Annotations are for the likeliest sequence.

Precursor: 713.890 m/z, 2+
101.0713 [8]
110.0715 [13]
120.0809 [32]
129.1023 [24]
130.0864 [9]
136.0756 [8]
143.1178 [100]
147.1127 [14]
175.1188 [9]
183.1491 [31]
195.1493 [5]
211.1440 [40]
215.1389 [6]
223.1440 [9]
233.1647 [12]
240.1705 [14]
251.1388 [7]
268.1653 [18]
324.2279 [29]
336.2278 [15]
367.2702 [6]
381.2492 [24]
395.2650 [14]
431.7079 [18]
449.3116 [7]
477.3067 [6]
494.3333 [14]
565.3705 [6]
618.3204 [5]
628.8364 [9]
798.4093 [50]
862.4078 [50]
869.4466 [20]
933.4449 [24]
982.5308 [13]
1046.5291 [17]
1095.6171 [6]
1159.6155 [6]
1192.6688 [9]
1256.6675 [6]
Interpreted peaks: 175.1188 is y1; 618.3204 is y6; 862.4078 is y8; 431.7079 is y8²⁺; 933.4449 is y9; 1046.5291 is y10; 1159.6155 is y11; 1256.6675 is y12; 628.8364 is y12²⁺; 268.1653 is b2; 381.2492 is b3; 494.3333 is b4; 565.3705 is b5; 798.4093 is y8-CH4SO; 869.4466 is y9-CH4SO; 982.5308 is y10-CH4SO; 1095.6171 is y11-CH4SO; 1192.6688 is y12-CH4SO; 143.1178 is a1; 240.1705 is a2; 183.1491 is int PL-CO; 211.1440 is int PL; 324.2279 is int PLL; 395.2650 is int PLLA
Peptide call: (+57.02)-LPLLAPM(+15.99)SEVAGR (moderate, 75%)
Observed mass: 1425.765 Da

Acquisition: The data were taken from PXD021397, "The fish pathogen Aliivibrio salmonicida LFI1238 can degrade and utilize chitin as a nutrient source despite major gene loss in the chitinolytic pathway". Material from Aliivibrio salmonicida LFI1238 was analysed. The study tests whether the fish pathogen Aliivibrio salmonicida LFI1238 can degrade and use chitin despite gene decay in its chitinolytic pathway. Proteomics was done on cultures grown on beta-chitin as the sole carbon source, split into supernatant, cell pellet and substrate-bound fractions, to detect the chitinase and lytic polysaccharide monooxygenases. Cultures in minimal medium with 1% beta-chitin harvested at mid-exponential phase; supernatant, pellet and chitin-bound fractions; BugBuster lysis, TCA precipitation, short SDS-gel cleanup, in-gel trypsin digestion, C18 ZipTip; label-free LC-MS/MS on Q Exactive. Conditions of this sample: strain: LFI1238; medium: minimal medium with 1% beta-chitin as sole carbon source; time: mid-exponential phase. Proteolytic enzyme: trypsin. The instrument in this experiment was Q Exactive; ions were fragmented by HCD.